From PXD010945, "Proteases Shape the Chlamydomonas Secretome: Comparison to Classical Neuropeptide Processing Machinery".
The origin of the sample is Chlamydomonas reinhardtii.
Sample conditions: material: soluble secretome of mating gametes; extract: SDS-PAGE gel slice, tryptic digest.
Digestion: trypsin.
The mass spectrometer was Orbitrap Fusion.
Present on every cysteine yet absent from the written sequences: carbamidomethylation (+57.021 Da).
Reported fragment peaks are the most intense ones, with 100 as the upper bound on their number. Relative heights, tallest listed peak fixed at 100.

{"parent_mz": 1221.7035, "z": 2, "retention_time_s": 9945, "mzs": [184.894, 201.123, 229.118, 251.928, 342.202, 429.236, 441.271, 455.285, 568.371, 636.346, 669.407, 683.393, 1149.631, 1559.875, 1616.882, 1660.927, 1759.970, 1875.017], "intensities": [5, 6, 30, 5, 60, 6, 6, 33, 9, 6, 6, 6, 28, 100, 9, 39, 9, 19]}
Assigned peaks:
| m/z | ion |
|---|---|
| 201.123 | a2 |
| 229.118 | b2 |
| 342.202 | b3 |
| 429.236 | internal-LDVT |
| 441.271 | internal-LLDV |
| 455.285 | b4 |
| 568.371 | b5 |
| 636.346 | y6 |
| 683.393 | b6 |
| 1149.631 | y11 |
| 1559.875 | y15 |
| 1660.927 | y16 |
| 1875.017 | y18 |
Candidate: DILLLDVTPLSLGIETLGGVFTR
Est. probability: 90%
PTMs: none
Share of listed intensity explained: 91%
Backbone bonds with an ion: 9 of 22
Source protein: Uncharacterized protein (CHLRE_09g393200v5, A0A2K3DDD4)
Location: 420-442
Measured neutral mass: 2441.392 Da
Residues whose order the peaks leave open: D1-I2, P9-L12, G13-L17, G18-R23